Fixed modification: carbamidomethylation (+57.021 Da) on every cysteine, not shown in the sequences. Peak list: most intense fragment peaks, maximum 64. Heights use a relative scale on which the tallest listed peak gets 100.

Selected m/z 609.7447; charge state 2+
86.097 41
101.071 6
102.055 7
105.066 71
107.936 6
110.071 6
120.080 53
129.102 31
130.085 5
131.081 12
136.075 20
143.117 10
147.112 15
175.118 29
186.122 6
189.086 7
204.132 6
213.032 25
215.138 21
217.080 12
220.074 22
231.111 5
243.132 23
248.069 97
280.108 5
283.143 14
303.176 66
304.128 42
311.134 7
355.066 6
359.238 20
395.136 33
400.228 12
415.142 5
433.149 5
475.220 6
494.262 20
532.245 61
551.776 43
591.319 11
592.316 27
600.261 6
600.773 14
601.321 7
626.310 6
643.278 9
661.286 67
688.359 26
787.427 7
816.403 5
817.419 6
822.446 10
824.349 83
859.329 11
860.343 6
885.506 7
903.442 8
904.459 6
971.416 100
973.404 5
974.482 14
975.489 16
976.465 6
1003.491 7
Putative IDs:
1. SCFYEGGDQR, 0.99
Modified residues: only the fixed ones | Chemical formula: C50H71N15O19S | Calculated mass: 1217.4771 Da | Mass error: -1.9 ppm | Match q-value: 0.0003 | Neutral mass: 1217.475 Da
Ion assignments:
m/z 175.118: y1 +R
m/z 303.176: y2 +Q
m/z 475.220: y4 +GD
m/z 532.245: y5 +G
m/z 661.286: y6 +E
m/z 824.349: y7 +Y
m/z 971.416: y8 +F
m/z 248.069: b2 +SC
m/z 395.136: b3 +F
m/z 643.278: y6-H2O
m/z 220.074: a2
m/z 101.071: immonium Q
m/z 102.055: immonium E
m/z 120.080: immonium F
m/z 136.075: immonium Y

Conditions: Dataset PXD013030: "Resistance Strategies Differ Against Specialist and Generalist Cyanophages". Digestion was done with trypsin. Setup: Q Exactive, HCD.